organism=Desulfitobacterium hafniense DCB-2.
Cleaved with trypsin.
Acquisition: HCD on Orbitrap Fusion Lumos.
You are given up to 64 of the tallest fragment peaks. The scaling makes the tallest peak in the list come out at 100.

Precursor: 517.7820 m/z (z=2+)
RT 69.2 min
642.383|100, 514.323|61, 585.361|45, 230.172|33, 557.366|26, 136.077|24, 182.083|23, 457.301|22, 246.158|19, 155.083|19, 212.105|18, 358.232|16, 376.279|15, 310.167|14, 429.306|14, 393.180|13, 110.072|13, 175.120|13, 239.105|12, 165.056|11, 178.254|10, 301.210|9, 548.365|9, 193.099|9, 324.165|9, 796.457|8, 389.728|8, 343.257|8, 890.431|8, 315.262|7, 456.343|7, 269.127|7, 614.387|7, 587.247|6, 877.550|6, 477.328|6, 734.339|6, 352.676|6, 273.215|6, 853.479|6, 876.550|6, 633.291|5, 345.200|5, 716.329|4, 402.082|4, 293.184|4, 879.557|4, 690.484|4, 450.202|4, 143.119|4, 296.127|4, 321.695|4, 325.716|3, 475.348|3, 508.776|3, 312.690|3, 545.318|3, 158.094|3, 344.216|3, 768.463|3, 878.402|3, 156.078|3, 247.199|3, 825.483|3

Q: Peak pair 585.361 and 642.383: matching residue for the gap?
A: The gap equals 57.022 and corresponds to glycine (G), which has a residue mass of 57.021.

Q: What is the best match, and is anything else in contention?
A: [+229.1629]-AGVGAGPGGY
Certainty: near certain

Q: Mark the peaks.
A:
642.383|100 b(6), 514.323|61 b(4), 585.361|45 b(5), 230.172|33 intact tag, 557.366|26 a(5), 136.077|24 imm Y, 182.083|23 y(1), 457.301|22 b(3), 246.158|19 ?, 155.083|19 int(GP), 212.105|18 int(GPG), 358.232|16 b(2), 376.279|15 ?, 310.167|14 ?, 429.306|14 a(3), 393.180|13 y(4), 110.072|13 ?, 175.120|13 ?, 239.105|12 y(2), 165.056|11 ?, 178.254|10 ?, 301.210|9 b(1), 548.365|9 ?, 193.099|9 ?, 324.165|9 ?, 796.457|8 b(8), 389.728|8 ?, 343.257|8 ?, 890.431|8 ?, 315.262|7 ?, 456.343|7 ?, 269.127|7 int(GPGG), 614.387|7 a(6), 587.247|6 ?, 877.550|6 ?, 477.328|6 ?, 734.339|6 ?, 352.676|6 ?, 273.215|6 a(1), 853.479|6 b(9), 876.550|6 ?, 633.291|5 ?, 345.200|5 ?, 716.329|4 ?, 402.082|4 ?, 293.184|4 ?, 879.557|4 ?, 690.484|4 ?, 450.202|4 y(5), 143.119|4 ?, 296.127|4 y(3), 321.695|4 ?, 325.716|3 ?, 475.348|3 ?, 508.776|3 precursor-H2O²⁺, 312.690|3 ?, 545.318|3 ?, 158.094|3 ?, 344.216|3 ?, 768.463|3 a(8), 878.402|3 ?, 156.078|3 ?, 247.199|3 ?, 825.483|3 a(9)

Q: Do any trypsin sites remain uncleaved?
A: It has none.